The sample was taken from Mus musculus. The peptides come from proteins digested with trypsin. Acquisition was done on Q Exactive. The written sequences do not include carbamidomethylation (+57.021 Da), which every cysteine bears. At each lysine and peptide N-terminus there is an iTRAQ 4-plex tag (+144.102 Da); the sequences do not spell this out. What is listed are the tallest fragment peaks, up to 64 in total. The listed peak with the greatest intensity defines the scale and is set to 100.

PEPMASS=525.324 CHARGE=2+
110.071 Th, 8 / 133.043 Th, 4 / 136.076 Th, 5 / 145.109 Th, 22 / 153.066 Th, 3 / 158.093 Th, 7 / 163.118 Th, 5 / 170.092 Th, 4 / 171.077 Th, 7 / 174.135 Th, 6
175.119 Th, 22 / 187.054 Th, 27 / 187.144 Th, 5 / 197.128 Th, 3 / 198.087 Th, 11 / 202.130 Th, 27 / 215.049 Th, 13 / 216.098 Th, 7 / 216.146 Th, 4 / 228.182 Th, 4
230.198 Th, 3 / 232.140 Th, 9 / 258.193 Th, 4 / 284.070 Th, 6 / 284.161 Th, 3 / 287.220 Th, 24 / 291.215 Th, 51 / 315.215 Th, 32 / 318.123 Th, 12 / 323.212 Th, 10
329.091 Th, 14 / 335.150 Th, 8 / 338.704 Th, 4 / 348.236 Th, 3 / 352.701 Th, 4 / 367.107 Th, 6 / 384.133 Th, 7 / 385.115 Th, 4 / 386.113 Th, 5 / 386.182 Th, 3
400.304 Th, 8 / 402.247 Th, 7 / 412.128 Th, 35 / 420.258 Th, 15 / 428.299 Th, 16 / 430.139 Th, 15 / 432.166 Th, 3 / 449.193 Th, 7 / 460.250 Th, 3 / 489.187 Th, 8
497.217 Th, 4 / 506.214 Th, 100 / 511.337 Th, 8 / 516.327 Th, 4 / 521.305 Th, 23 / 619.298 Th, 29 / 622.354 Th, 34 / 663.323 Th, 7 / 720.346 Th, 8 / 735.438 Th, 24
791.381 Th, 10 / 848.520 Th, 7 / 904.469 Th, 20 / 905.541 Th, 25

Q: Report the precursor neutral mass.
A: Computed: 1048.633 Da. Method: (m/z − 1.00728) × 2.

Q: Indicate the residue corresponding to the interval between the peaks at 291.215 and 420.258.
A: Between the peaks lies a gap of 129.043, matching glutamate (E), for which the residue mass is 129.043.

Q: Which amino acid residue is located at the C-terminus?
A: It is lysine (K).

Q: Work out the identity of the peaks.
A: [(291.215, "y1 +K"), (420.258, "y2 +E"), (521.305, "y3 +T"), (622.354, "y4 +T"), (735.438, "y5 +L"), (848.520, "y6 +I"), (202.130, "b1 +G"), (315.215, "b2 +I"), (428.299, "b3 +L"), (402.247, "y2-H2O"), (511.337, "b4-H2O"), (174.135, "a1"), (287.220, "a2"), (400.304, "a3"), (145.109, "tag ion")]

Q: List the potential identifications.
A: GILTTEK (0.99)